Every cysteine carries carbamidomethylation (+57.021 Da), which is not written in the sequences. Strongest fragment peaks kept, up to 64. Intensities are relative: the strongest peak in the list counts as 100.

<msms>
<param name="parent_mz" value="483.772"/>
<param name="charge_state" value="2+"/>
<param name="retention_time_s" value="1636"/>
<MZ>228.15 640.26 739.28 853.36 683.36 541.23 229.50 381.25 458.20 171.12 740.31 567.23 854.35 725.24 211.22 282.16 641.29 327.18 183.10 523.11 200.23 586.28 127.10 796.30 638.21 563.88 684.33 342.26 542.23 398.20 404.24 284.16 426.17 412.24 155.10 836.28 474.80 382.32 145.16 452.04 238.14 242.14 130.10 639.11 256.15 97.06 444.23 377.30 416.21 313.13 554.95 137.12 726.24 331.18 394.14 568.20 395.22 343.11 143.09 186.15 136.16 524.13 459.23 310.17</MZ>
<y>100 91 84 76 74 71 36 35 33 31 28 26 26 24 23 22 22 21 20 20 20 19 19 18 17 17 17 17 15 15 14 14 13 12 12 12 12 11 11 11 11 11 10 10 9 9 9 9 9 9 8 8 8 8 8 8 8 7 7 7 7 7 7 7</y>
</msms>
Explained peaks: 155.10 is y(1) +K[+8.0142], 284.16 is y(2) +E, 412.24 is y(3) +Q, 541.23 is y(4) +E, 640.26 is y(5) +V, 739.28 is y(6) +V, 853.36 is y(7) +N, 228.15 is b(2) +LN, 327.18 is b(3) +V, 426.17 is b(4) +V, 683.36 is b(6) +EQ, 137.12 is y(1)-H2O, 394.14 is y(3)-H2O, 310.17 is b(3)-NH3, 474.80 is precursor-H2O 2+, 542.23 is y(4) 13C, 641.29 is y(5) 13C, 684.33 is b(6) 13C, 740.31 is y(6) 13C, 854.35 is y(7) 13C
Candidates:
#1 LNVVEQEK[+8.0142]: 0.99
Modifications: a heavy SILAC label on K8
Formula: C35[13C]6H71N9[15N]2O15
Intensity explained: 52%
Bonds covered: 7 of 7
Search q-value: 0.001
Stretches of unproven order: none

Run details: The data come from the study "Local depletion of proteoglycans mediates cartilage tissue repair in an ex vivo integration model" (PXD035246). Sample origin: Sus scrofa domesticus. Proteins were digested with trypsin. Mass spectrometer: Orbitrap Fusion Lumos. Fragmentation method: HCD. Fragment masses are of low resolution, good to about 0.5 m/z.